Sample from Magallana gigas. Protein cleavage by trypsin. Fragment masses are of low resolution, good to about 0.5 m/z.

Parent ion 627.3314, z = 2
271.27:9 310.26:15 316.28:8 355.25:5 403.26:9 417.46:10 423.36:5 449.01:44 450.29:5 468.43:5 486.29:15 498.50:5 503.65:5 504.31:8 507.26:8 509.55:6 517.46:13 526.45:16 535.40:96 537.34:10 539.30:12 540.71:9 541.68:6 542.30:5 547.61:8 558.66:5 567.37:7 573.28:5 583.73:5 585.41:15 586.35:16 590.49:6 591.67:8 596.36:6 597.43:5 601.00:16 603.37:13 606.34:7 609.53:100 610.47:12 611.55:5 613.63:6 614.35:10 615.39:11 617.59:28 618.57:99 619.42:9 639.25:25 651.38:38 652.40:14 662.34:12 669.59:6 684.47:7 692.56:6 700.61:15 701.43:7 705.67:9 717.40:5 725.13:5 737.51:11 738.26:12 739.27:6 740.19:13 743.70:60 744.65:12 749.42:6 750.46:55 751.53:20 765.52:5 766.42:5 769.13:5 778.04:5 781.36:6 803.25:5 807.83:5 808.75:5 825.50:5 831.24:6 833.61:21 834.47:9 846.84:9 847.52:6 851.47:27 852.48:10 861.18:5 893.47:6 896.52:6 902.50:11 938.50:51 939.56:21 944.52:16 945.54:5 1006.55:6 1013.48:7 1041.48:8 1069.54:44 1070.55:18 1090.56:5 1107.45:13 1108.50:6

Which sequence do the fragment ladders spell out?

Precursor (2+) at m/z 627.3314: neutral mass 1252.648 Da.

y series, C-terminal end first, starting from the mass of water plus a proton (19.018):
y2 310.26: +291.24 = a gap that fits C(+57.02) + M, or K/Q + Y (order open)
y3 423.36: +113.10 = L/I
y4 537.34: +113.98 = N
y5 651.38: +114.04 = N
y6 750.46: +99.08 = V
y7 851.47: +101.01 = T
y8 938.50: +87.03 = S
y9 1069.54: +131.04 = M
Last y -> MH+ (whole peptide): 184.12 = a gap that fits A + L/I, or P + S (order open)

b series (read from the N-terminus; start 1.007, a proton):
b ion 316.28: +315.27 = a gap that fits E + W (order open)
b ion 403.26: +86.98 = S
b ion 504.31: +101.05 = T
b ion 603.37: +99.06 = V
b ion 717.40: +114.03 = N
b ion 944.52: +227.12 = a gap that fits A + R, or K/Q + V, or L/I + N (order open)
b ion 1107.45: +162.93 = Y
From the end of the b ladder to the whole peptide (MH+, less water): 128.19 = K/Q

Together the steps give [184.12 Da]MSTVNNLY(K/Q), with each open stretch written as its mass. Any L could be I.

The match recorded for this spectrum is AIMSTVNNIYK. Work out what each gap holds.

184.12: AI, 184.121 by calculation
Its calculated mass is 1252.649 Da, and the precursor gives 1252.648.

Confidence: almost certain, 99%
Explained peaks:
y2	310.26
y3	423.36
y4	537.34
y5	651.38
y6	750.46
y7	851.47
y8	938.50
y9	1069.54
y9²⁺	535.40
b3	316.28
b4	403.26
b5	504.31
b6	603.37
b7	717.40
b9	944.52
b10	1107.45
b5-H2O	486.29
b6-H2O	585.41
b10-NH3	1090.56
prec-H2O²⁺	618.57
y5 iso1	652.40
y6 iso1	751.53
y7 iso1	852.48
y8 iso1	939.56
b9 iso1	945.54
y9 iso1	1070.55
b10 iso1	1108.50